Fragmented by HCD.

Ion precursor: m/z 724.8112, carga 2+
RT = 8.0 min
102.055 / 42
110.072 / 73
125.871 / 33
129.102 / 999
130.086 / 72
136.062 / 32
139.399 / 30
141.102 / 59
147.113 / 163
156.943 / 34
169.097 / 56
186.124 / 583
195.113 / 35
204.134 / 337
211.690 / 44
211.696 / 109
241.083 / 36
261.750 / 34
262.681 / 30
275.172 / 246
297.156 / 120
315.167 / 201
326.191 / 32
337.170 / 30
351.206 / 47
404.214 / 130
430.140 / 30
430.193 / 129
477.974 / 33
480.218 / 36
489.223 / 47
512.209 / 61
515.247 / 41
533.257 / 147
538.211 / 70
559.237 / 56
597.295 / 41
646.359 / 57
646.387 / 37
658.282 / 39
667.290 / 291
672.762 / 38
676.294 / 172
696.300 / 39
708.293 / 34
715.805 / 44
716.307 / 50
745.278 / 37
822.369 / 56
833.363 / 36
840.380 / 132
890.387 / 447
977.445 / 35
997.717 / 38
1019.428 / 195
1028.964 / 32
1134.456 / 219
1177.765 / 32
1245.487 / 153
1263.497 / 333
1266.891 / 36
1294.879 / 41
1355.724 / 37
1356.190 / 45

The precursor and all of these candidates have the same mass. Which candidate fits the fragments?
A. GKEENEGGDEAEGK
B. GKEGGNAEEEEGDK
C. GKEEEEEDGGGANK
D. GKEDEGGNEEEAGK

GKEDEGGNEEEAGK, listed as D. Matched b and y ions: 10 for A, 6 for B, 6 for C and 16 for D.

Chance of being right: 99%
Peaks accounted for:
102.055  imm E
129.102  y1-H2O
130.086  y1-NH3
147.113  y1
169.097  b2-NH3
186.124  b2
204.134  y2
275.172  y3
297.156  b3-H2O
315.167  b3
404.214  y4
430.193  b4
515.247  y5-H2O
533.257  y5
559.237  b5
696.300  y13++
715.805  p-H2O++
716.307  p-H2O++ M+1
833.363  y8
890.387  y9
1019.428  y10
1134.456  y11
1245.487  b12
1263.497  y12